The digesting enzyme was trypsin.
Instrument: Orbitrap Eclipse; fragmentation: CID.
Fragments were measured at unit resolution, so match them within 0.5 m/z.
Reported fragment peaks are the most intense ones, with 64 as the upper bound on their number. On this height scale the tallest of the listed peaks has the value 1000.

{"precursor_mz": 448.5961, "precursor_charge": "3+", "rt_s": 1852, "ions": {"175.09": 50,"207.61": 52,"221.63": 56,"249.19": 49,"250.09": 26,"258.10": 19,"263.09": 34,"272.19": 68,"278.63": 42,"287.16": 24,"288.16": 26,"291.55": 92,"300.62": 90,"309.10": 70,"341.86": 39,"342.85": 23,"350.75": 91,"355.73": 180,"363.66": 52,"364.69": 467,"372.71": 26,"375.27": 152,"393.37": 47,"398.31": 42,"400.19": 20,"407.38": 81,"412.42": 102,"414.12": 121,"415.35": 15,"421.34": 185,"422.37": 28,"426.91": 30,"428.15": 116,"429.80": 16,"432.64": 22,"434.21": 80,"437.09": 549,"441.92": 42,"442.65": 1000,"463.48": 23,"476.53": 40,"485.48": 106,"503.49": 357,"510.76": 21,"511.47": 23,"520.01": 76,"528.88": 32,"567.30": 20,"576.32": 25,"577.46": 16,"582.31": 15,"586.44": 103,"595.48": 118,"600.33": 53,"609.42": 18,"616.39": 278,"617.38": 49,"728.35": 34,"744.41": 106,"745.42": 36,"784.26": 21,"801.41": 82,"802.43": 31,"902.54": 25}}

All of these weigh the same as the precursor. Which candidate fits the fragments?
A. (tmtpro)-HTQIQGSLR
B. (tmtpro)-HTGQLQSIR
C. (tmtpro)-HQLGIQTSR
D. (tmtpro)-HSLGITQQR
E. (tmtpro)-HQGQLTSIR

Choice B ((tmtpro)-HTGQLQSIR). Matched b and y ion counts: 12 for A, 20 for B, 7 for C, 5 for D and 9 for E.

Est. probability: 99%
Peaks accounted for: y1 175.09, y2 288.16, b3++ 300.62, b4-H2O++ 355.73, b4++ 364.69, y6++ 372.71, y3 375.27, b5-H2O++ 412.42, b5++ 421.34, p-H2O+++ 442.65, b6++ 485.48, y4 503.49, b7++ 528.88, b3 600.33, y5 616.39, y5 isotope 617.38, b4 728.35, y6 744.41, y6 isotope 745.42, y7 801.41, y7 isotope 802.43, y8 902.54